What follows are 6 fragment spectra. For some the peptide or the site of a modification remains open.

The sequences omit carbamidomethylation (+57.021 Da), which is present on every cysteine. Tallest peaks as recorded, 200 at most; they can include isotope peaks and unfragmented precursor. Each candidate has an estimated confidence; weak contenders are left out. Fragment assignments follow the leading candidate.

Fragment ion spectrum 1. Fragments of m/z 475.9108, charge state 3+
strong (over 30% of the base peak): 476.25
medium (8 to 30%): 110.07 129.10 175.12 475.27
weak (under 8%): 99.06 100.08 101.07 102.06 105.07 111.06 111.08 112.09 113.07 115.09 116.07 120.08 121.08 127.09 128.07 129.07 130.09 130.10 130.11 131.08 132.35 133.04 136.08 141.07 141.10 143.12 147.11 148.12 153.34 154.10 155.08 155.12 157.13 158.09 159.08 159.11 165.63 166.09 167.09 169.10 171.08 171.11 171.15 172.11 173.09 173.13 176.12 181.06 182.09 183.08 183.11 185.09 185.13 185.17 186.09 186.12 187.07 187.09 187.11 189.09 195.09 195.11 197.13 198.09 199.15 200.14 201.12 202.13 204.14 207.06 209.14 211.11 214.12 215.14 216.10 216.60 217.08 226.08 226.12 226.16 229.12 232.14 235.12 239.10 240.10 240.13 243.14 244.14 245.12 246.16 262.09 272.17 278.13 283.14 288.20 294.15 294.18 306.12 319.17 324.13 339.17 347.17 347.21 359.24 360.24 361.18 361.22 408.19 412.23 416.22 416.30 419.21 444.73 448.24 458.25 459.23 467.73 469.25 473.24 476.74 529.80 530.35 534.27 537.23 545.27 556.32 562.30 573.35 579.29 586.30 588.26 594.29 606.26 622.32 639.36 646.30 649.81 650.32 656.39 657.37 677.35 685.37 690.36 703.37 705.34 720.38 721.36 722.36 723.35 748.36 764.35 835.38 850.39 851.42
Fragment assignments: -
Proposed sequence: unknown

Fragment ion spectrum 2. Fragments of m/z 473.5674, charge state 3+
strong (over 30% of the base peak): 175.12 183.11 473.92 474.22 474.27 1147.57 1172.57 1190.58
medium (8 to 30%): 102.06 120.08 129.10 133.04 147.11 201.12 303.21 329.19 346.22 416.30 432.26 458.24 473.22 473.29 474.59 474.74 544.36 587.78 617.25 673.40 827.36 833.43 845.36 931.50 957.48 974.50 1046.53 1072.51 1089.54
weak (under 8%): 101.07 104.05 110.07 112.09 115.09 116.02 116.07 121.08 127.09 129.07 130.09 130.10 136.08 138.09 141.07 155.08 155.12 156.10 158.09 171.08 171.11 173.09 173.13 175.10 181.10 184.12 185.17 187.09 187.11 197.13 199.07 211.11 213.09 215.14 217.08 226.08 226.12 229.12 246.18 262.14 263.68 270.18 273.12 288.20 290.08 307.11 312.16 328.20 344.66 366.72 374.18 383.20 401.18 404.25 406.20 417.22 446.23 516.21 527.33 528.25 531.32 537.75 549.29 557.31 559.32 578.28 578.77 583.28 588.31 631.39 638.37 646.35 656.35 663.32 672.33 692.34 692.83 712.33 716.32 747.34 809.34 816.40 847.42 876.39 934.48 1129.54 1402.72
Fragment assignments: -
Proposed sequence: unknown

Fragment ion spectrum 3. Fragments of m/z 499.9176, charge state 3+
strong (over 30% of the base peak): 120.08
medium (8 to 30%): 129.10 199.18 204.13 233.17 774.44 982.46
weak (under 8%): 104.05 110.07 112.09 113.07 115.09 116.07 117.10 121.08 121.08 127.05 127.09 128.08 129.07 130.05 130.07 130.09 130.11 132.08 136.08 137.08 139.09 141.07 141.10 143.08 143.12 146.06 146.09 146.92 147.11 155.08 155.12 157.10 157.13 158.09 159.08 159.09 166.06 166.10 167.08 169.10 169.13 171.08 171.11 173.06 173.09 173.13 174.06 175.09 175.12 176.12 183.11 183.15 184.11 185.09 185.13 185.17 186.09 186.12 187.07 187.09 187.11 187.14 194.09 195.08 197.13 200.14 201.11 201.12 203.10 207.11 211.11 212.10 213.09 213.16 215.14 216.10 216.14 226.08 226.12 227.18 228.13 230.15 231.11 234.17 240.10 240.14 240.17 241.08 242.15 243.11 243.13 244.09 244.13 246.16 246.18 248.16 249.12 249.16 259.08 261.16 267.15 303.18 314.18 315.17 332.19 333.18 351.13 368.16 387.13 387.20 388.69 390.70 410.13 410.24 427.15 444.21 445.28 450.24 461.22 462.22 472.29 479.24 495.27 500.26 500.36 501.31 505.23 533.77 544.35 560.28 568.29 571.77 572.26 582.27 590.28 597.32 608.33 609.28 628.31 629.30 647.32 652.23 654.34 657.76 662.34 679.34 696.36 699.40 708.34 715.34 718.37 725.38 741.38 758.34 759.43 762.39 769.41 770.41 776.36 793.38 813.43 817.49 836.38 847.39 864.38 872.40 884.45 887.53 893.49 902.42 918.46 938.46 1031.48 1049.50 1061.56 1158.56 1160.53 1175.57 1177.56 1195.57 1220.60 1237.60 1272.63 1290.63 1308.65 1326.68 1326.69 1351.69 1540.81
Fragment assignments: -
Proposed sequence: unknown

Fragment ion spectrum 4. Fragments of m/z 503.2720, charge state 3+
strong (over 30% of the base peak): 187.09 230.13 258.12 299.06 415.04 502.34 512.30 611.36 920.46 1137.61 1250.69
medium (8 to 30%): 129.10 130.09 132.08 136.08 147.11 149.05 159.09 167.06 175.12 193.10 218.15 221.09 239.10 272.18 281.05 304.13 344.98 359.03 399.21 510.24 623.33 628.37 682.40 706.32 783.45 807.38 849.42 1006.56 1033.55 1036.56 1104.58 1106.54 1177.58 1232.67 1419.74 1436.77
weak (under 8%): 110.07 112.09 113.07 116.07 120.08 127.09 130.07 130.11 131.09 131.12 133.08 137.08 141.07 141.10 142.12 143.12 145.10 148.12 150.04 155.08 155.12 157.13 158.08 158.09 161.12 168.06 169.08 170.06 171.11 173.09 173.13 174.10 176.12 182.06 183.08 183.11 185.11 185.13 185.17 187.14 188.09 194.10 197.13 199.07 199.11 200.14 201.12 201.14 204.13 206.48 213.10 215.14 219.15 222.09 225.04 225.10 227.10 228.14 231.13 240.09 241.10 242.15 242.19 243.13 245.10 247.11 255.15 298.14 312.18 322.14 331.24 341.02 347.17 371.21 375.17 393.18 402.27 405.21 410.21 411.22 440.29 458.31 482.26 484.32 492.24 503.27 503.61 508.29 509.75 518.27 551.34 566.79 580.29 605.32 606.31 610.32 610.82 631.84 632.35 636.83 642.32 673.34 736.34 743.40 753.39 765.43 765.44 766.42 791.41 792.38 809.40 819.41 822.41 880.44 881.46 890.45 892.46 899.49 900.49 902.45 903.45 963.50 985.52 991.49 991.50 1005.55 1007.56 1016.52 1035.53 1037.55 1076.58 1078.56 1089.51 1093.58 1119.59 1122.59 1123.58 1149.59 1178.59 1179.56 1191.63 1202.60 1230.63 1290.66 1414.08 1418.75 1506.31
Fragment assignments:
147.11 → y1 +K
218.15 → y2 +A
331.24 → y3 +L
402.27 → y4 +A
628.37 → y6 +PE
899.49 → y8 +RD
1036.56 → y9 +H
1137.61 → y10 +T
1250.69 → y11 +L
1436.77 → y12 +W
258.12 → b2 +AW
371.21 → b3 +L
880.44 → b7
1106.54 → b9 +PE
1177.58 → b10 +A
1290.66 → b11 +L
129.10 → y1-H2O
130.09 → y1-NH3
200.14 → y2-H2O
201.12 → y2-NH3
1119.59 → y10-H2O
1232.67 → y11-H2O
1418.75 → y12-H2O
1419.74 → y12-NH3
1089.51 → b9-NH3
580.29 → b10-H2O++
636.83 → b11-H2O++
230.13 → a2
1149.59 → a10
298.14 → internal PEA
411.22 → internal PEAL
482.26 → internal PEALA
510.24 → internal THRD
110.07 → immonium H
112.09 → immonium R-NH3
159.09 → immonium W
130.11 → y1-H2O iso1
131.09 → y1-NH3 iso1
148.12 → y1 iso1
201.14 → y2-H2O iso1
219.15 → y2 iso1
231.13 → a2 iso1
900.49 → y8 iso1
Proposed sequence: AWLTHRDPEALAK - 99%
Intensity explained: 36%; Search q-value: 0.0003

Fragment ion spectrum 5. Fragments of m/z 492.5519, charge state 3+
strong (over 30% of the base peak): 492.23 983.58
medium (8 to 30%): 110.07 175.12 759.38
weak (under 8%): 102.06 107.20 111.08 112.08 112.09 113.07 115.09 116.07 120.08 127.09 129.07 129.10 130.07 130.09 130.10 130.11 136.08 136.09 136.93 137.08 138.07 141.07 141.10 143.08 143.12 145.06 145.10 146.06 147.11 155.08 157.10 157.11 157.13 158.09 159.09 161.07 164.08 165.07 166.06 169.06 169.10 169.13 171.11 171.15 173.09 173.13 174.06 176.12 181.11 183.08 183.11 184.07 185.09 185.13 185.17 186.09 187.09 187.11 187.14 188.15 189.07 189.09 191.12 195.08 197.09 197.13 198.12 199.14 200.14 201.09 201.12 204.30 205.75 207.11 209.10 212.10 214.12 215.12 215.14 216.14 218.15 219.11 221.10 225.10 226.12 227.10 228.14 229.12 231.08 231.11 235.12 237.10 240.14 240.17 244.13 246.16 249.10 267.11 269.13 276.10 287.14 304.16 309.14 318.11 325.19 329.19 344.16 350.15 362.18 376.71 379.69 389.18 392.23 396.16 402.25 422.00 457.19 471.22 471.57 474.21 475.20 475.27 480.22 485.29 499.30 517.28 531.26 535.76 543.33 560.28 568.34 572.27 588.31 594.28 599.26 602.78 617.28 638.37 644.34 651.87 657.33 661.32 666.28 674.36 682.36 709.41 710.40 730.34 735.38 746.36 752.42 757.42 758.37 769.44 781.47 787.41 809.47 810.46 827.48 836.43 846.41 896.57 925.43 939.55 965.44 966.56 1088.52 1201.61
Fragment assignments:
147.11 → y1 +K
197.09 → y3++ +MD
480.22 → y4 +S
617.28 → y5 +H
309.14 → y5++
730.34 → y6 +L
209.10 → b2 +HA
599.26 → b5 +FDQ
129.10 → y1-H2O
130.09 → y1-NH3
244.13 → y2-H2O
181.11 → a2
110.07 → immonium H
120.08 → immonium F
111.08 → immonium H iso1
Proposed sequence: HAFDQM[Oxidation]LHSMDK - 85%
Intensity explained: 8%; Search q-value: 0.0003

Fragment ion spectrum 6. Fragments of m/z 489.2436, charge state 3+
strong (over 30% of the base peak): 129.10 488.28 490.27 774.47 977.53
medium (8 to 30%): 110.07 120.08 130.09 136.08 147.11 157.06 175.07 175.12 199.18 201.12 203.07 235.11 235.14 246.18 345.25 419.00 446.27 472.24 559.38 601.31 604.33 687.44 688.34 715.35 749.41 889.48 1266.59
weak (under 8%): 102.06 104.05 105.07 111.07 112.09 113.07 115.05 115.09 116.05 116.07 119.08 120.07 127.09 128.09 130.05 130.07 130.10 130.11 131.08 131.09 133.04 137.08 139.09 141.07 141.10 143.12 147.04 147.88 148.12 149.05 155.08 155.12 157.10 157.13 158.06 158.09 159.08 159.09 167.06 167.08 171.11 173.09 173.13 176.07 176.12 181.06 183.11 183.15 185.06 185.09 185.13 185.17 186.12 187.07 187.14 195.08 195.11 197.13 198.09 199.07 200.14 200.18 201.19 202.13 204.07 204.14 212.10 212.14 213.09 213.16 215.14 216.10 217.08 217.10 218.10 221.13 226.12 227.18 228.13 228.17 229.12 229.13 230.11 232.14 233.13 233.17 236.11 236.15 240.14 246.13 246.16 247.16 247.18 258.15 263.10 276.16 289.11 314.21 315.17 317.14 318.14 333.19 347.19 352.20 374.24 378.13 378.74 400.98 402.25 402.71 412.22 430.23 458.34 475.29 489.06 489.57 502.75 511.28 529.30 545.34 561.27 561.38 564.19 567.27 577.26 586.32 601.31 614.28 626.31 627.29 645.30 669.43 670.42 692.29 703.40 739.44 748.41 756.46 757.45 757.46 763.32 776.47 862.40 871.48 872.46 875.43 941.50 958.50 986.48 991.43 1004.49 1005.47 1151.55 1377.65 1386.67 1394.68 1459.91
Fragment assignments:
147.11 → y1 +K
276.16 → y2 +E
347.19 → y3 +A
475.29 → y4 +K
604.33 → y5 +E
703.40 → y6 +V
352.20 → y6++
889.48 → y8 +DA
1004.49 → y9 +D
502.75 → y9++
1151.55 → y10 +F
1266.59 → y11 +D
1394.68 → y12 +K
200.14 → b2 +AK
315.17 → b3 +D
577.26 → b5 +FD
692.29 → b6 +D
763.32 → b7 +A
862.40 → b8 +V
991.43 → b9 +E
129.10 → y1-H2O
130.09 → y1-NH3
258.15 → y2-H2O
586.32 → y5-H2O
986.48 → y9-H2O
567.27 → y10-H2O++
1377.65 → y12-NH3
183.11 → b2-NH3
102.06 → immonium E
120.08 → immonium F
148.12 → y1 iso1
Proposed sequence: AKDFDDAVEKAEK - 99%
Intensity explained: 22%; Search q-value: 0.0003

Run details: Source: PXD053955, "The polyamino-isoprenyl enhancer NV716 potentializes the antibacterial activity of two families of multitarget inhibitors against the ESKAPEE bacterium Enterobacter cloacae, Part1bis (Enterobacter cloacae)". Sample from Enterobacter cloacae. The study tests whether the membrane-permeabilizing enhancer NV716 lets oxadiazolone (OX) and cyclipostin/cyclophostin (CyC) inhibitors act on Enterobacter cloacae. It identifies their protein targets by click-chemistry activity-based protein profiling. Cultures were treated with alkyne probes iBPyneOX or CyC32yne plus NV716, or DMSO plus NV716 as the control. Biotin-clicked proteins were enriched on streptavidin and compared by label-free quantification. The peptides result from digestion with trypsin. These spectra were measured on Q Exactive Plus. Fragment peaks have been charge-reduced to 1+ wherever their charge could be determined.